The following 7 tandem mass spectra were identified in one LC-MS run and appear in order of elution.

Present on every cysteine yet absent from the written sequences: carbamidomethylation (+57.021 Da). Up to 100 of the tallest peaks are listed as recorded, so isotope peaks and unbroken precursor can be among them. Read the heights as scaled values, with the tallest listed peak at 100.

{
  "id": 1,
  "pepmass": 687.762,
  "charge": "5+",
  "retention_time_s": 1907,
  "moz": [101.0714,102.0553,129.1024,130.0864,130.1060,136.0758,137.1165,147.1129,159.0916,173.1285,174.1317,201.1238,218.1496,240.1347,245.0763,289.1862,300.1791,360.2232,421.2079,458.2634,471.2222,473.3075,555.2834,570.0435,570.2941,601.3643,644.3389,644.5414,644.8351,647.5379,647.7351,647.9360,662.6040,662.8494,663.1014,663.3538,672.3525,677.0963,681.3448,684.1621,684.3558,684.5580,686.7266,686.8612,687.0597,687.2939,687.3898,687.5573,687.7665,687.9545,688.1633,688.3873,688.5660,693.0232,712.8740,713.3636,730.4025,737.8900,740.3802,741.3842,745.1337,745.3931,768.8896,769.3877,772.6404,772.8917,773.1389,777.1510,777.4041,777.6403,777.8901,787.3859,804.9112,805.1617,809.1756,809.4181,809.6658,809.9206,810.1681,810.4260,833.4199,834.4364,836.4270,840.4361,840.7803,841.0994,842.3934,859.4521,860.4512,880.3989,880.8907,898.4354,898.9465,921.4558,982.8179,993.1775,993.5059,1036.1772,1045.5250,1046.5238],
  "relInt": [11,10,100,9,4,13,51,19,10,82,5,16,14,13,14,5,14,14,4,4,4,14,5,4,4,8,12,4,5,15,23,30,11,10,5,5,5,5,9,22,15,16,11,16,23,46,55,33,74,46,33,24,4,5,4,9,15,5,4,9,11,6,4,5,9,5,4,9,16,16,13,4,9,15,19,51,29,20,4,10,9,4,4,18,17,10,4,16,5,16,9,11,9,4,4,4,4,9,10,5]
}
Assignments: 147.1129 [y1] | 218.1496 [y2] | 289.1862 [y3] | 360.2232 [y4] | 473.3075 [y5] | 601.3643 [y6] | 730.4025 [y7] | 859.4521 [y8] | 1045.5250 [y9] | 840.4361 [y14^2] | 647.5379 [y27^5] | 201.1238 [b2] | 458.2634 [b4] | 787.3859 [b7] | 129.1024 [y1-H2O] | 130.0864 [y1-NH3] | 898.4354 [b8-NH3] | 740.3802 [b13-H2O^2] | 804.9112 [b14-NH3^2] | 173.1285 [a2] | 684.1621 [prec-NH3^5] | 687.5573 [prec^5] | 101.0714 [imm(Q)] | 102.0553 [imm(E)] | 159.0916 [imm(W)] | 130.1060 [y1-H2O iso1] | 174.1317 [a2 iso1] | 647.7351 [y27^5 iso1] | 647.9360 [y27^5 iso2] | 860.4512 [y8 iso1] | 1046.5238 [y9 iso1]
Peptide candidates:
1) TVKEEAEKPEREAKEQHQKLWEEQLAAAK with an M+1 precursor, 0.90
Modifications: none
Share of listed intensity explained: 36%
Species: Homo sapiens

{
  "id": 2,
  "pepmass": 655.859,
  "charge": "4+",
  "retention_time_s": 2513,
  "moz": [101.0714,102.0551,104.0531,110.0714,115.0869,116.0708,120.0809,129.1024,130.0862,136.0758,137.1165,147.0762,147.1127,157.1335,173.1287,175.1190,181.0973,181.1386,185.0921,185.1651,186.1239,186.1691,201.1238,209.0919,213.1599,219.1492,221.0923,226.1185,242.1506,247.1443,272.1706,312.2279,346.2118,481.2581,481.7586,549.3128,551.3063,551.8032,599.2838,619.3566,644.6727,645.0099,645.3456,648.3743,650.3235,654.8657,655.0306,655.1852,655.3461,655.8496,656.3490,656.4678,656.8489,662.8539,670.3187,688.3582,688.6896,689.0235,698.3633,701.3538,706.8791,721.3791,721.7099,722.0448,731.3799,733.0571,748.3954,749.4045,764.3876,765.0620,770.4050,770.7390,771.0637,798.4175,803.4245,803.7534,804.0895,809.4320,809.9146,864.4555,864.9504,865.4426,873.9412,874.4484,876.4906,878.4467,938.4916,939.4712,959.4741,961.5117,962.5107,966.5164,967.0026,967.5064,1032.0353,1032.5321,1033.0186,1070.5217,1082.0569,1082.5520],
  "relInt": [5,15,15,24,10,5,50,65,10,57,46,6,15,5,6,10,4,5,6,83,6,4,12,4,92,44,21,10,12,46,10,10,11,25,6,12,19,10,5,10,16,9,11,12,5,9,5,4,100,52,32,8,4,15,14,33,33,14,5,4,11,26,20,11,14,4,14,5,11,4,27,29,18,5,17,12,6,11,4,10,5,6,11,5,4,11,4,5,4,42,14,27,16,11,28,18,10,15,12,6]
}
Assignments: 147.1127 [y1] | 599.2838 [y5] | 670.3187 [y6] | 798.4175 [y7] | 662.8539 [y13^2] | 731.3799 [y14^2] | 809.4320 [y16^2] | 873.9412 [y17^2] | 966.5164 [y19^2] | 644.6727 [y19^3] | 1032.0353 [y20^2] | 688.3582 [y20^3] | 721.3791 [y21^3] | 770.4050 [y22^3] | 803.4245 [y23^3] | 213.1599 [b2] | 312.2279 [b3] | 129.1024 [y1-H2O] | 130.0862 [y1-NH3] | 201.1238 [y2-NH3] | 865.4426 [y17-NH3^2] | 185.1651 [a2] | 186.1239 [internal GK] | 219.1492 [internal VF-CO] | 247.1443 [internal VF] | 346.2118 [internal VFV] | 102.0551 [imm(E)] | 104.0531 [imm(M)] | 110.0714 [imm(H)] | 120.0809 [imm(F)] | 136.0758 [imm(Y)] | 186.1691 [a2 iso1] | 645.0099 [y19^3 iso1] | 645.3456 [y19^3 iso2] | 688.6896 [y20^3 iso1] | 689.0235 [y20^3 iso2] | 721.7099 [y21^3 iso1] | 722.0448 [y21^3 iso2] | 770.7390 [y22^3 iso1] | 803.7534 [y23^3 iso1] | 804.0895 [y23^3 iso2] | 874.4484 [y17^2 iso1] | 1032.5321 [y20^2 iso1]
Peptide candidates:
1) VLVFVMGKEGVHGGGLNKKAYSMAK, 0.99
Modifications: none
Share of listed intensity explained: 57%
Species: Homo sapiens

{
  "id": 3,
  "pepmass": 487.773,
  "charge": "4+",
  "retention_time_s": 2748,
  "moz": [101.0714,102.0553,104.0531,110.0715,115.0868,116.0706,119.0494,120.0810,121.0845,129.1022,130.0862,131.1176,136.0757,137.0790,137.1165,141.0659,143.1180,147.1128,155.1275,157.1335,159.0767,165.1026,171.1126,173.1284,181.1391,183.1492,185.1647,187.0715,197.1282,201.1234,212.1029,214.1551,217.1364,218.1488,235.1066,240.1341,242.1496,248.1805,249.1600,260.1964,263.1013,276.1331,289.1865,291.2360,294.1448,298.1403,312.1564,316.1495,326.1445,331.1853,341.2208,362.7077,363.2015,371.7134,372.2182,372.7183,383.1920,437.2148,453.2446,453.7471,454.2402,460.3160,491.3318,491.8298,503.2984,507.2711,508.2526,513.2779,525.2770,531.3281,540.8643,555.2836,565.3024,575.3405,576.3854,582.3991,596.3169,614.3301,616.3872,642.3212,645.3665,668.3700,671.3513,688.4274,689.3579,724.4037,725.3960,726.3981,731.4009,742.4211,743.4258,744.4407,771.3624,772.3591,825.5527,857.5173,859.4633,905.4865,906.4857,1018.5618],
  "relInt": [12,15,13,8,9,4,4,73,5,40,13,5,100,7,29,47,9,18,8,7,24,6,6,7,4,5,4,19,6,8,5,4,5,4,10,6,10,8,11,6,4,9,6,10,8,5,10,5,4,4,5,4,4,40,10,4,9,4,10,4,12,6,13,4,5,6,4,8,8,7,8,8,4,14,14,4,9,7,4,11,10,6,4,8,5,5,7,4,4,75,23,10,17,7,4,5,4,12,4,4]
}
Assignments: 147.1128 [y1] | 218.1488 [y2] | 289.1865 [y3] | 531.3281 [y5] | 645.3665 [y6] | 742.4211 [y7] | 371.7134 [y7^2] | 905.4865 [y8] | 453.2446 [y8^2] | 1018.5618 [y9] | 187.0715 [b2] | 689.3579 [b6] | 129.1022 [y1-H2O] | 130.0862 [y1-NH3] | 201.1234 [y2-NH3] | 725.3960 [y7-NH3] | 363.2015 [y7-NH3^2] | 565.3024 [y10-NH3^2] | 671.3513 [b6-H2O] | 159.0767 [a2] | 212.1029 [internal PN] | 214.1551 [internal LQ-CO] | 235.1066 [internal DF-CO] | 242.1496 [internal LQ] | 263.1013 [internal DF] | 276.1331 [internal FQ] | 326.1445 [internal PNN] | 341.2208 [internal VLQ] | 454.2402 [internal PNNK] | 503.2984 [internal FQKV] | 525.2770 [internal PNNKA] | 596.3169 [internal PNNKAA] | 101.0714 [imm(Q)] | 120.0810 [imm(F)] | 136.0757 [imm(Y)] | 121.0845 [imm(F) iso1] | 137.0790 [imm(Y) iso1] | 372.2182 [y7^2 iso1] | 372.7183 [y7^2 iso2] | 453.7471 [y8^2 iso1] | 726.3981 [y7-NH3 iso1] | 743.4258 [y7 iso1] | 906.4857 [y8 iso1]
Peptide candidates:
1) ADFQKVLQLYPNNKAAK, 0.99
Modifications: none
Share of listed intensity explained: 58%
Species: Homo sapiens

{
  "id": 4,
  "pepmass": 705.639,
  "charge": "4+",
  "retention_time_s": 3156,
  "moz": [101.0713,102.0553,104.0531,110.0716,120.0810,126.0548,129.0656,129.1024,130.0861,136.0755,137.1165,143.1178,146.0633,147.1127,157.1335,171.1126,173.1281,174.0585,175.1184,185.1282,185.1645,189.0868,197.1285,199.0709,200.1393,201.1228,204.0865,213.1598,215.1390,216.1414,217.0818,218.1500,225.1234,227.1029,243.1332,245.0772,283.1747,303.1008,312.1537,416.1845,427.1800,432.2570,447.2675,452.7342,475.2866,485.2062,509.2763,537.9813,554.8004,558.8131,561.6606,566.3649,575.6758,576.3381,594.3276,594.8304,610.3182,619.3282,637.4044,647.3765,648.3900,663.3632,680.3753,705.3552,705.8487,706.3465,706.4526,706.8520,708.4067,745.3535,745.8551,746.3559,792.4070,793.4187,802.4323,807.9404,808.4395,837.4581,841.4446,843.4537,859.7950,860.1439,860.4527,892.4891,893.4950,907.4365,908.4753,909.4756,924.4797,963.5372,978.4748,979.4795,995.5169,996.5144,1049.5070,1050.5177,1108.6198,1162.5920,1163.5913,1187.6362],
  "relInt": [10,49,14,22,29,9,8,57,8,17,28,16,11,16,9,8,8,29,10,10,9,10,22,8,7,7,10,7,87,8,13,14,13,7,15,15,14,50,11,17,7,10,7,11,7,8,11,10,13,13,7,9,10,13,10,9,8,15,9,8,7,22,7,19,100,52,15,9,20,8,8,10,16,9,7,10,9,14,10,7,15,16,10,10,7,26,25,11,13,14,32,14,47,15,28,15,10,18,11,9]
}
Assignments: 147.1127 [y1] | 218.1500 [y2] | 475.2866 [y5] | 576.3381 [y6] | 663.3632 [y7] | 792.4070 [y8] | 907.4365 [y9] | 978.4748 [y10] | 1049.5070 [y11] | 1162.5920 [y12] | 807.9404 [y17^2] | 843.4537 [y18^2] | 859.7950 [y26^3] | 243.1332 [b2] | 680.3753 [b13^2] | 129.1024 [y1-H2O] | 130.0861 [y1-NH3] | 200.1393 [y2-H2O] | 201.1228 [y2-NH3] | 225.1234 [b2-H2O] | 312.1537 [b3-H2O] | 427.1800 [b4-H2O] | 452.7342 [b8-H2O^2] | 509.2763 [b9-H2O^2] | 558.8131 [b10-H2O^2] | 1187.6362 [b11-H2O] | 594.3276 [b11-H2O^2] | 102.0553 [a1] | 215.1390 [a2] | 283.1747 [internal PGK] | 566.3649 [internal PGKGIL] | 110.0716 [imm(H)] | 216.1414 [a2 iso1] | 594.8304 [b11-H2O^2 iso1] | 808.4395 [y17^2 iso1] | 979.4795 [y10 iso1] | 1050.5177 [y11 iso1] | 1163.5913 [y12 iso1]
Peptide candidates:
1) ELSDIAHRIVAPGKGILAADESTGSIAK, 0.99
Modifications: none
Share of listed intensity explained: 41%
Species: Homo sapiens

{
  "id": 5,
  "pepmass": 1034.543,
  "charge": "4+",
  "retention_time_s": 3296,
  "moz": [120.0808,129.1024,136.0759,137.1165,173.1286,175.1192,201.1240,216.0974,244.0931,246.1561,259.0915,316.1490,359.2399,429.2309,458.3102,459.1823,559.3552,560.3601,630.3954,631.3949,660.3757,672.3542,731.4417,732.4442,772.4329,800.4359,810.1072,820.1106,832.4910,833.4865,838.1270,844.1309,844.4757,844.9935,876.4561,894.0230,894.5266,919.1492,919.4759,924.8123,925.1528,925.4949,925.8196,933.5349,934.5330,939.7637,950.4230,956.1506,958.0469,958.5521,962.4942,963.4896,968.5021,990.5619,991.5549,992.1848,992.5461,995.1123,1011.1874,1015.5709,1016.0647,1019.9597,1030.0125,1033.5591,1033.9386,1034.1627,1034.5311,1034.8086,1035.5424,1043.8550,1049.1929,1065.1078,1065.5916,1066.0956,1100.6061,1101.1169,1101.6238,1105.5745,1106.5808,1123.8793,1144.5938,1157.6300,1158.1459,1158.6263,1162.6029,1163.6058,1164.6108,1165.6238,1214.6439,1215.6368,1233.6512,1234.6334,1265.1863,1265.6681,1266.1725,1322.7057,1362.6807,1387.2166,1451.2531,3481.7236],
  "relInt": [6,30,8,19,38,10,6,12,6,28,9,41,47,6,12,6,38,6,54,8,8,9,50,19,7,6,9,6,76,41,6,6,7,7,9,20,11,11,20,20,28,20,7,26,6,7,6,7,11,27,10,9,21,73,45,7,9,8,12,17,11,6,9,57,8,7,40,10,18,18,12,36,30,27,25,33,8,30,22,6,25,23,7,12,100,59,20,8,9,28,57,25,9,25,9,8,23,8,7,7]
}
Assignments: 175.1192 [y1] | 246.1561 [y2] | 359.2399 [y3] | 458.3102 [y4] | 559.3552 [y5] | 630.3954 [y6] | 731.4417 [y7] | 832.4910 [y8] | 933.5349 [y9] | 990.5619 [y10] | 1105.5745 [y11] | 1162.6029 [y12] | 1233.6512 [y13] | 1362.6807 [y14] | 201.1240 [b2] | 316.1490 [b3] | 429.2309 [b4] | 672.3542 [b6] | 800.4359 [b7] | 844.4757 [b15^2] | 894.0230 [b16^2] | 958.0469 [b17^2] | 1015.5709 [b18^2] | 1065.1078 [b19^2] | 1100.6061 [b20^2] | 1157.6300 [b21^2] | 1214.6439 [b22^2] | 810.1072 [b22^3] | 1265.1863 [b23^2] | 924.8123 [b25^3] | 1451.2531 [b26^2] | 1144.5938 [y12-H2O] | 1215.6368 [y13-H2O] | 173.1286 [a2] | 1030.0125 [prec-NH3^4] | 216.0974 [internal NT] | 244.0931 [internal QD] | 259.0915 [internal EE] | 459.1823 [internal NTNE] | 136.0759 [imm(Y)] | 560.3601 [y5 iso1] | 631.3949 [y6 iso1] | 732.4442 [y7 iso1] | 894.5266 [b16^2 iso1] | 925.1528 [b25^3 iso1] | 925.4949 [b25^3 iso2] | 934.5330 [y9 iso1] | 958.5521 [b17^2 iso1] | 1016.0647 [b18^2 iso1] | 1101.1169 [b20^2 iso1] | 1101.6238 [b20^2 iso2] | 1106.5808 [y11 iso1] | 1163.6058 [y12 iso1] | 1164.6108 [y12 iso2] | 1165.6238 [y12 iso3]
Peptide candidates:
1) SIDLKDKYKNIGAKLVQDVANNTNEEAGDGTTTATVLAR with an M+1 precursor, 0.85
Modifications: none
Share of listed intensity explained: 66%
Species: Homo sapiens

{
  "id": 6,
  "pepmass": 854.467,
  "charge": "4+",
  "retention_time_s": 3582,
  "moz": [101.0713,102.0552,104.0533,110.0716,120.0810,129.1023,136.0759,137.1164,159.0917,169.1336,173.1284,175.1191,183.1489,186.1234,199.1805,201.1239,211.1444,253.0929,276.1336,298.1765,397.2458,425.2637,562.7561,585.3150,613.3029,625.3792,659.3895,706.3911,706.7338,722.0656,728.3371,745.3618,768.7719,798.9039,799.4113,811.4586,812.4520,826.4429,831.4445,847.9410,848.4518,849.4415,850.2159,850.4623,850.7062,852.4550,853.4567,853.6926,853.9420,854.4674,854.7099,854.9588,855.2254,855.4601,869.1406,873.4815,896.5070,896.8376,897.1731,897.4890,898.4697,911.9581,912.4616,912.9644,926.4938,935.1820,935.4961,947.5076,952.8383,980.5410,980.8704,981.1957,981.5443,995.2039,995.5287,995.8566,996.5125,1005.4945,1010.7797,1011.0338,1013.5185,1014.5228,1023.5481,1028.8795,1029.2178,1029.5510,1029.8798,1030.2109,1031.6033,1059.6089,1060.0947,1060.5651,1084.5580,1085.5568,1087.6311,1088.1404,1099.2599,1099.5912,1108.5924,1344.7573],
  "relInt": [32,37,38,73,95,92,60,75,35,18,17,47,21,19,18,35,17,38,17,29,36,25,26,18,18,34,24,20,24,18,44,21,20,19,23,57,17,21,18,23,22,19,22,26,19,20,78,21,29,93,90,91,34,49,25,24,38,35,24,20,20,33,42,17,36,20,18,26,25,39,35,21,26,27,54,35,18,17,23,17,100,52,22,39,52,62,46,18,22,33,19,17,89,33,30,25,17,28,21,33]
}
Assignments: 175.1191 [y1] | 425.2637 [y3] | 625.3792 [y5] | 811.4586 [y6] | 926.4938 [y7] | 1013.5185 [y8] | 1084.5580 [y9] | 1087.6311 [y19^2] | 896.5070 [y24^3] | 980.5410 [y26^3] | 201.1239 [b2] | 613.3029 [b5] | 728.3371 [b6] | 562.7561 [b10-H2O^2] | 173.1284 [a2] | 585.3150 [a5] | 850.2159 [prec-NH3^4] | 854.4674 [prec^4] | 101.0713 [imm(Q)] | 102.0552 [imm(E)] | 110.0716 [imm(H)] | 120.0810 [imm(F)] | 159.0917 [imm(W)] | 850.4623 [prec-NH3^4 iso1] | 850.7062 [prec-NH3^4 iso2] | 896.8376 [y24^3 iso1] | 897.1731 [y24^3 iso2] | 980.8704 [y26^3 iso1] | 1014.5228 [y8 iso1] | 1085.5568 [y9 iso1] | 1088.1404 [y19^2 iso1]
Peptide candidates:
1) LSFQHDPETSVLVLRKPGINVASDWSIHLR, 0.99
Modifications: none
Share of listed intensity explained: 38%
Species: Homo sapiens

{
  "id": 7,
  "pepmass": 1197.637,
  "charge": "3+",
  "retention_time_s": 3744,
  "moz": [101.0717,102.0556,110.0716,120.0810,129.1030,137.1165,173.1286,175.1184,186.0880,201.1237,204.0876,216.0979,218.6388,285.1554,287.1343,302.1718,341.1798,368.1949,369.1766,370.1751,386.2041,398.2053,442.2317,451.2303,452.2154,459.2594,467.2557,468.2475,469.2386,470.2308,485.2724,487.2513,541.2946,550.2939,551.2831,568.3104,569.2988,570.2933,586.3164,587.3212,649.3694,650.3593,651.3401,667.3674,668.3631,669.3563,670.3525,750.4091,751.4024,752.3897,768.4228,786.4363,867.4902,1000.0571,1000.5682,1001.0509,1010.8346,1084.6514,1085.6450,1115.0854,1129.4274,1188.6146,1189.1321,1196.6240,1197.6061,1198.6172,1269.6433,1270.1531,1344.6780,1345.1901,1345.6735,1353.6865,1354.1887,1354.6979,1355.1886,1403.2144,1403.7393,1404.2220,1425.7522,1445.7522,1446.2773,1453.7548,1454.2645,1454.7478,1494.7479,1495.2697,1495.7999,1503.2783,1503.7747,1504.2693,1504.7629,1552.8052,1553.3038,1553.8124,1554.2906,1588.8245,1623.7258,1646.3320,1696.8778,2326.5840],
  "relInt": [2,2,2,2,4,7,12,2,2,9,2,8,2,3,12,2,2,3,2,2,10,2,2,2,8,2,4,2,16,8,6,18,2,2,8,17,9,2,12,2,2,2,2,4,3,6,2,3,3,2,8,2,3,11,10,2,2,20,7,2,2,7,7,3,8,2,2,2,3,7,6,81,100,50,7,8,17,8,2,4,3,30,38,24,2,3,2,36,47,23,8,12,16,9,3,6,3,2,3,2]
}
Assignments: 175.1184 [y1] | 1084.6514 [y11] | 1000.0571 [y19^2] | 1269.6433 [y23^2] | 1353.6865 [y25^2] | 1403.2144 [y26^2] | 1453.7548 [y27^2] | 1503.2783 [y28^2] | 1552.8052 [y29^2] | 201.1237 [b2] | 302.1718 [b3] | 487.2513 [b5] | 586.3164 [b6] | 786.4363 [b8] | 1344.6780 [y25-H2O^2] | 1345.1901 [y25-NH3^2] | 1494.7479 [y28-NH3^2] | 398.2053 [b4-H2O] | 469.2386 [b5-H2O] | 470.2308 [b5-NH3] | 568.3104 [b6-H2O] | 569.2988 [b6-NH3] | 667.3674 [b7-H2O] | 768.4228 [b8-H2O] | 867.4902 [b9-H2O] | 173.1286 [a2] | 186.0880 [internal NA] | 216.0979 [internal TN] | 285.1554 [internal NAV] | 287.1343 [internal TNA] | 386.2041 [internal VTNA] | 101.0717 [imm(Q)] | 120.0810 [imm(F)] | 587.3212 [b6 iso1] | 1270.1531 [y23^2 iso1] | 1354.1887 [y25^2 iso1] | 1354.6979 [y25^2 iso2] | 1355.1886 [y25^2 iso3] | 1454.2645 [y27^2 iso1] | 1503.7747 [y28^2 iso1] | 1504.2693 [y28^2 iso2] | 1504.7629 [y28^2 iso3] | 1553.3038 [y29^2 iso1] | 1553.8124 [y29^2 iso2]
Peptide candidates:
1) TVTNAVVTVPAYFNDSQRQATKDAGTIAGLNVLR, 0.90
Modifications: none
Share of listed intensity explained: 74%
Species: Homo sapiens

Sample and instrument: The sample derives from Homo sapiens. Sample conditions: strain: MCF-7; material: cell lysate; method: SILAC, Q Exactive; silac pair: MCF-7 vs MCF-7 control. Proteolytic enzyme: trypsin. MS2 fragmentation method: HCD.